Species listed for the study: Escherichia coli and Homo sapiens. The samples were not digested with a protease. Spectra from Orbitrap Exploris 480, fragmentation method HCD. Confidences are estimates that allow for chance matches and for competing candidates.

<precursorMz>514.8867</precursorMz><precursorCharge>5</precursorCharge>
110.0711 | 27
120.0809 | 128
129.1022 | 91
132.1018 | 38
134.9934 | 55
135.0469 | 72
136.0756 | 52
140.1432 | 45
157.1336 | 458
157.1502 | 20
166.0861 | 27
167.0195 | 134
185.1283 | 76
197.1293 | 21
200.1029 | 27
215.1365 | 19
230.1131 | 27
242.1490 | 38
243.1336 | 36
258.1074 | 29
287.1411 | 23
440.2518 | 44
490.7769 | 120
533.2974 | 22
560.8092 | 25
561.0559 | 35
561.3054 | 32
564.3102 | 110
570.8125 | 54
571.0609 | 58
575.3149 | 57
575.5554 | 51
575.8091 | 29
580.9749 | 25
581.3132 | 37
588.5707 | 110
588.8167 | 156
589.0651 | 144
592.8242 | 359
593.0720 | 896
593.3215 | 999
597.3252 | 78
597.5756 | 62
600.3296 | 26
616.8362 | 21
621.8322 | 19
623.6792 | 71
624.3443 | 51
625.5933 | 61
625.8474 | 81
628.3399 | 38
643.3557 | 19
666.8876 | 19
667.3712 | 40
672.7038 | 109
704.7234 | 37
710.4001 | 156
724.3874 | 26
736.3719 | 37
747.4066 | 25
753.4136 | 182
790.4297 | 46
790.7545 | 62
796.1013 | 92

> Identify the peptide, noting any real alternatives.
AIQELFKRISEQFTAMFRRKA
Certainty: 99%
Also possible: none

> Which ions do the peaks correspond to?
157.1336: a2, 753.4136: y18^3, 710.4001: y17^3, 120.0809: imm(F), 490.7769: y8^2, 564.3102: y9^2, 672.7038: y16^3, 796.1013: y19^3, 185.1283: b2, 623.6792: y15^3, 440.2518: y7^2, 628.3399: y10^2, 736.3719: y12^2, 581.3132: y14^3 M+1, 580.9749: y14^3, 643.3557: parent^4

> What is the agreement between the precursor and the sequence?
Referenced to the computed m/z of 514.8863, the error is +0.8 ppm.